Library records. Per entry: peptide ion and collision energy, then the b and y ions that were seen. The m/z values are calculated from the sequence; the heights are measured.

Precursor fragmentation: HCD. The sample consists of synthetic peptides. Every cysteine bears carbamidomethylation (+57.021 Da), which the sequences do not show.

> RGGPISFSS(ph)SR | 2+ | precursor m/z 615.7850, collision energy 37
175.119 100 y1
262.151 11 y2
271.151 14 b3
481.288 67 b5
568.320 54 b6
715.389 23 b7
802.421 13 b8

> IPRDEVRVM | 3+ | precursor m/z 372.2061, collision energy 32
150.058 6 y1
249.127 2 y2
405.228 4 y3
452.737 6 y7(2+)
501.263 100 y8(2+)
504.296 11 y4
633.339 5 y5
748.366 11 y6

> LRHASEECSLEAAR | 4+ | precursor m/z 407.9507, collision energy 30
159.100 1 y3(2+)
175.119 28 y1
239.648 1 b4(2+)
246.156 14 y2
270.192 5 b2
283.164 7 b5(2+)
317.193 45 y3
347.685 22 b6(2+)
407.251 6 b3
412.206 50 b7(2+)
446.236 100 y4
478.288 11 b4
492.222 17 b8(2+)
535.738 6 b9(2+)
559.320 12 y5
565.320 8 b5
646.352 3 y6
694.363 12 b6
823.406 17 b7

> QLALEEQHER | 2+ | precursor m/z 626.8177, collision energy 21
175.119 14 y1
242.150 64 b2
304.162 17 y2
313.187 37 b3
426.271 18 b4
441.220 13 y3
470.728 6 y7(2+)
506.246 38 y8(2+)
555.314 14 b5
562.788 14 y9(2+)
569.279 14 y4
684.356 9 b6
698.322 40 y5
827.364 60 y6
940.448 57 y7
949.474 4 b8
1011.485 100 y8
1078.516 9 b9

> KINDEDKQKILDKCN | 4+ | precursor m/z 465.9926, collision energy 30
133.061 31 y1
242.186 7 b2
293.091 53 y2
325.152 18 y5(2+)
356.229 7 b3
381.694 9 y6(2+)
382.882 16 y9(3+)
404.891 20 b10(3+)
421.186 18 y3
421.224 45 y10(3+)
442.586 5 b11(3+)
445.742 7 y7(2+)
464.238 16 y11(3+)
471.256 49 b4
480.928 5 b12(3+)
486.243 24 b8(2+)
502.580 4 y12(3+)
509.771 11 y8(2+)
523.626 4 b13(3+)
536.213 100 y4
540.595 35 y13(3+)
550.291 60 b9(2+)
573.819 16 y9(2+)
576.970 5 b14(3+)
578.289 45 y14(3+)
600.299 13 b5
606.833 16 b10(2+)
631.332 16 y10(2+)
649.297 100 y5
663.375 4 b11(2+)
695.853 7 y11(2+)
715.326 15 b6
720.888 7 b12(2+)
753.367 18 y12(2+)
762.381 15 y6
810.388 25 y13(2+)
843.421 9 b7
890.476 4 y7
971.479 15 b8

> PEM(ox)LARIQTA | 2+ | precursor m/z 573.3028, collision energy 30
191.103 43 y2
227.103 99 b2
319.161 7 y3
357.684 15 b6(2+)
374.138 60 b3
414.226 9 b7(2+)
432.245 5 y4
478.255 100 b8(2+)
487.222 15 b4
524.776 6 y9(2+)
528.779 50 b9(2+)
588.346 31 y5
659.383 61 y6
714.360 15 b6
772.468 54 y7
827.444 22 b7
919.503 89 y8
955.503 26 b8
1048.546 47 y9

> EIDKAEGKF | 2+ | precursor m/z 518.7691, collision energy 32
166.086 84 y1
243.134 21 b2
294.181 24 y2
351.203 40 y3
397.706 28 y7(2+)
436.230 55 b8(2+)
454.248 31 y8(2+)
480.245 21 y4
486.256 38 b4
551.282 45 y5
679.377 23 y6
686.336 15 b6
794.404 100 y7
871.452 25 b8

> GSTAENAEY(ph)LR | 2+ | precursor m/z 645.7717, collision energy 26
145.061 2 b2
175.119 10 y1
246.108 8 b3
288.203 12 y2
317.146 14 b4
423.181 4 y6(2+)
446.188 10 b5
487.703 8 y7(2+)
523.221 12 y8(2+)
531.233 30 y3
573.745 24 y9(2+)
617.261 3 y10(2+)
631.268 5 b7
660.275 62 y4
731.312 69 y5
760.311 2 b8
845.355 100 y6
974.398 51 y7
1045.435 32 y8
1146.483 3 y9

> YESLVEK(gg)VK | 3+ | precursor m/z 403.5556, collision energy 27
147.113 24 y1
246.181 29 y2
293.113 56 b2
358.719 6 y5(2+)
380.145 56 b3
458.777 1 y7(2+)
488.319 61 y3
493.229 21 b4
592.298 6 b5
617.362 100 y4
716.430 36 y5
721.340 1 b6
829.514 4 y6

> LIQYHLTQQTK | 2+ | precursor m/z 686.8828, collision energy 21
147.113 10 y1
227.175 18 b2
248.160 13 y2
355.234 39 b3
376.219 9 y3
384.724 3 b6(2+)
504.278 10 y4
509.769 5 y8(2+)
518.297 11 b4
563.306 4 b9(2+)
573.799 100 y9(2+)
605.325 26 y5
613.830 9 b10(2+)
630.341 21 y10(2+)
655.356 21 b5
718.409 31 y6
768.440 22 b6
855.468 45 y7
869.488 11 b7
997.547 11 b8
1018.532 46 y8
1125.605 11 b9
1146.590 25 y9
1226.653 12 b10